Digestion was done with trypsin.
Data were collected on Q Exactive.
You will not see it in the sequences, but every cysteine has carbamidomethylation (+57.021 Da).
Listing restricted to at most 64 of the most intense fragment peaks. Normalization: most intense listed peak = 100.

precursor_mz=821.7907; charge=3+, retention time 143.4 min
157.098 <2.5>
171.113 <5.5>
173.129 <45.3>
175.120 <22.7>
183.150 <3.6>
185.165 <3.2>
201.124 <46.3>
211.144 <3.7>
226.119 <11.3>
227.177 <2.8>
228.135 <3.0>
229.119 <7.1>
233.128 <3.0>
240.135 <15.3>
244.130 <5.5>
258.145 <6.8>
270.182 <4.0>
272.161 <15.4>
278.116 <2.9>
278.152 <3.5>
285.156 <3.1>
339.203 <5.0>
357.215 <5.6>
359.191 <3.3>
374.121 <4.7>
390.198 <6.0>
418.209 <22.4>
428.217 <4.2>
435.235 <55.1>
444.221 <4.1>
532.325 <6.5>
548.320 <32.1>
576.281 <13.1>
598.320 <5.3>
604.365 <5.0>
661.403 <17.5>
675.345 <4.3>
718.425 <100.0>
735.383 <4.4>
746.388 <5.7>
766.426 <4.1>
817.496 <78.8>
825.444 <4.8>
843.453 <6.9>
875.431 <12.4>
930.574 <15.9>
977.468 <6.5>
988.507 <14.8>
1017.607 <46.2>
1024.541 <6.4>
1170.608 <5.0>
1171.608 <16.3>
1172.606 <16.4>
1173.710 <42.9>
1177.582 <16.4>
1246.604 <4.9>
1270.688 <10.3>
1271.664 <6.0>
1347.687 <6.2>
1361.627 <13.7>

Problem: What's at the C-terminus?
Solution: R (arginine).

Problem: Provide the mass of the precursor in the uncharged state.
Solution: Evaluating 3 × (m/z − 1.00728) gives 2462.350 Da.

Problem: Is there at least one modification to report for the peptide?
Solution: Nope.

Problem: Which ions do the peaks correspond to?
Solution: 157.098 = int(GV); 171.113 = int(VA); 173.129 = a2; 175.120 = y1; 183.150 = int(IP-CO); 201.124 = b2; 211.144 = int(IP); 226.119 = int(GVS-H2O); 227.177 = int(II); 228.135 = int(GIG); 240.135 = int(VAS-H2O); 244.130 = int(GVS); 258.145 = int(VAS); 270.182 = int(IGV); 272.161 = b3; 278.116 = int(YN); 285.156 = int(NGI); 357.215 = int(IGVS); 359.191 = b4; 418.209 = y3-NH3; 428.217 = b5-H2O; 435.235 = y3; 548.320 = y4; 598.320 = b7-H2O; 661.403 = y5; 718.425 = y6; 817.496 = y7; 825.444 = b10-H2O; 843.453 = b10; 930.574 = y8; 988.507 = b11-H2O; 1017.607 = y9; 1173.710 = y11; 1177.582 = b13; 1347.687 = b15

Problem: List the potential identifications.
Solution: TVASSGIGGLYNGIGVSIVGIIPYR - high, 99%

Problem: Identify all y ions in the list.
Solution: y1, y3, y4, y5, y6, y7, y8, y9 and y11.